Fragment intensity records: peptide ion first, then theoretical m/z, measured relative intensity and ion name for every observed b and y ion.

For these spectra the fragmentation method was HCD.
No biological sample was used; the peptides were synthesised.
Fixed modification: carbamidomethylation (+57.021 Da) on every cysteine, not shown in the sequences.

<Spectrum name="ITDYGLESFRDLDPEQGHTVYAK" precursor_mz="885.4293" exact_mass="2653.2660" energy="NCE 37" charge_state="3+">
<Mz>147.11 215.14 218.15 330.17 381.21 480.28 550.25 565.29 581.33 718.39 775.41 792.38 903.47 931.96 996.48 1032.51 1081.53 1129.56 1163.06 1220.57 1244.59 1271.10 1297.61 1525.72</Mz>
<rel_int>463 619 490 537 722 374 215 227 458 262 355 85 165 116 70 107 241 999 109 129 102 75 181 335</rel_int>
<ion>"y1" "b2" "y2" "b3" "y3" "y4" "b5" "y10^2" "y5" "y6" "y7" "b7" "y8" "y16^2" "y17^2" "y9" "y19^2" "y10" "y20^2" "y21^2" "y11" "y22^2" "b11" "b13"</ion>
</Spectrum>

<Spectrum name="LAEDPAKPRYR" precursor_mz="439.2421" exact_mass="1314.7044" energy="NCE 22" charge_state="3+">
<Mz>175.12 185.13 296.17 314.17 360.22 395.74 429.20 444.26 489.77 501.78 566.30 571.30 591.34 601.82</Mz>
<rel_int>3 245 4 24 4 5 41 565 1 176 999 3 6 623</rel_int>
<ion>"y1" "b2" "y4^2" "b3" "y5^2" "y6^2" "b4" "y7^2" "b9^2" "y8^2" "y9^2" "b10^2" "y4" "y10^2"</ion>
</Spectrum>

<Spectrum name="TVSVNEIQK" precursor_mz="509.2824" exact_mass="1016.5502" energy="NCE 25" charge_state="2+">
<Mz>147.11 201.12 259.15 275.17 288.16 316.17 365.71 387.22 388.26 409.22 458.76 501.27 517.30 630.31 631.34 730.41 743.39 817.44 871.45 916.51</Mz>
<rel_int>33 523 1 41 46 1 2 3 24 24 23 3 16 3 104 61 2 999 2 10</rel_int>
<ion>"y1" "b2" "y4^2" "y2" "b3" "y5^2" "y6^2" "b4" "y3" "y7^2" "y8^2" "b5" "y4" "b6" "y5" "y6" "b7" "y7" "b8" "y8"</ion>
</Spectrum>

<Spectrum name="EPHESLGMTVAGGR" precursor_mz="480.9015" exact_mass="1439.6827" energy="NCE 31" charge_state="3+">
<Mz>175.12 180.60 227.10 230.14 232.14 247.11 280.66 289.16 360.20 364.16 375.67 441.19 459.27 491.72 493.20 541.25 560.32 580.24 605.28 691.36 693.32 748.38 750.34 881.38 982.43</Mz>
<rel_int>59 9 6 22 19 6 9 304 999 33 7 5 342 8 20 3 230 17 6 16 21 15 127 64 45</rel_int>
<ion>"y1" "y4^2" "b2" "y5^2" "y2" "b4^2" "y6^2" "y3" "y4" "b3" "b7^2" "b8^2" "y5" "b9^2" "b4" "b10^2" "y6" "b5" "b12^2" "y7" "b6" "y8" "b7" "b8" "b9"</ion>
</Spectrum>

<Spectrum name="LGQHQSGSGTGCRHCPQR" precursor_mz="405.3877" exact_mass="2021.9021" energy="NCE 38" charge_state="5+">
<Mz>175.12 303.18 400.23 507.23 535.74 560.26 586.26 614.77 658.29 686.80 697.32 730.32</Mz>
<rel_int>761 140 999 217 849 566 494 679 431 228 386 186</rel_int>
<ion>"y1" "y2" "y3" "y7^2" "y8^2" "y4" "y9^2" "y10^2" "y11^2" "y12^2" "y5" "y13^2"</ion>
</Spectrum>

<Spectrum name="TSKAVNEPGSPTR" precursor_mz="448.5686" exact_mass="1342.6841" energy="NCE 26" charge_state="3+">
<Mz>175.12 187.11 189.09 230.63 276.17 301.17 307.67 317.18 365.69 373.22 388.22 414.22 442.73 460.25 486.24 487.29 517.27 578.31 601.33 614.33 621.83 730.37 743.37 884.45</Mz>
<rel_int>16 43 54 16 10 56 999 16 126 327 28 38 13 111 14 73 377 57 146 788 41 224 17 13</rel_int>
<ion>"y1" "y3^2" "b2" "y4^2" "y2" "b6^2" "y6^2" "b3" "b7^2" "y3" "b4" "b8^2" "b9^2" "y4" "b10^2" "b5" "y5" "y11^2" "b6" "y6" "y12^2" "b7" "y7" "b9"</ion>
</Spectrum>

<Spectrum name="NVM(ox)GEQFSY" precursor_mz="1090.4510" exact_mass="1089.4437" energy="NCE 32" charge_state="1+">
<Mz>182.08 214.12 269.11 361.15 416.18 418.18 544.24 547.22 675.28 822.35 877.34 909.38</Mz>
<rel_int>89 499 205 999 92 289 111 636 339 250 49 29</rel_int>
<ion>"y1" "b2" "y2" "b3" "y3" "b4" "y4" "b5" "b6" "b7" "y7" "b8"</ion>
</Spectrum>

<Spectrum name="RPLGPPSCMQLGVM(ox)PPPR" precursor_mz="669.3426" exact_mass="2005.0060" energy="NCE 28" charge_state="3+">
<Mz>175.12 233.64 307.16 367.25 369.22 433.22 466.28 498.74 562.77 613.31 619.31 647.82 697.36 705.40 712.38 769.40 770.88 865.43 882.49 996.48 1010.55 1124.53 1237.62</Mz>
<rel_int>338 135 186 146 161 207 707 184 593 529 277 181 317 326 173 999 192 446 485 281 248 313 141</rel_int>
<ion>"y1" "y4^2" "y5^2" "b3" "y3" "b8^2" "y4" "b9^2" "b10^2" "y5" "b11^2" "b12^2" "b13^2" "b7" "y6" "y7" "b14^2" "b8" "y8" "b9" "y9" "b10" "b11"</ion>
</Spectrum>

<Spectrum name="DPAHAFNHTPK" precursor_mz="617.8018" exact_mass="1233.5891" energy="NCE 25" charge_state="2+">
<Mz>147.11 213.09 244.17 284.12 345.21 421.18 476.24 492.22 496.22 511.76 560.29 596.32 743.38 814.42 890.39 951.48 991.44</Mz>
<rel_int>19 14 266 15 46 59 189 43 23 108 999 22 58 133 48 47 165</rel_int>
<ion>"y1" "b2" "y2" "b3" "y3" "b4" "y8^2" "b5" "b9^2" "y9^2" "y10^2" "y5" "y6" "y7" "b8" "y8" "b9"</ion>
</Spectrum>

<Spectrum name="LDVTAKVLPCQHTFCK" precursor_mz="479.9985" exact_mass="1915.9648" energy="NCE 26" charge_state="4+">
<Mz>147.11 229.12 307.14 359.83 496.92 500.27 530.60 539.23 555.26 563.63 595.78 601.97 613.33 645.31 692.32 709.36 727.43 744.88 795.40 980.41 1077.46</Mz>
<rel_int>56 170 19 16 54 14 233 413 74 447 129 999 22 83 62 78 89 70 147 24 54</rel_int>
<ion>"y1" "b2" "y2" "y8^3" "y12^3" "b5" "y13^3" "y8^2" "y4" "y14^3" "y9^2" "y15^3" "b11^2" "y10^2" "y5" "y11^2" "b7" "y12^2" "y13^2" "y7" "y8"</ion>
</Spectrum>

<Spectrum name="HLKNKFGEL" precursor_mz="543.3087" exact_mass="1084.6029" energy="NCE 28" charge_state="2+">
<Mz>132.10 251.15 384.73 413.24 418.24 465.23 474.78 477.76 593.33 621.38 707.37 768.45 825.47 835.47 948.55</Mz>
<rel_int>59 925 139 108 25 54 139 766 64 69 214 86 48 999 384</rel_int>
<ion>"y1" "b2" "b6^2" "b7^2" "y7^2" "y4" "y8^2" "b8^2" "y5" "b5" "y6" "b6" "b7" "y7" "y8"</ion>
</Spectrum>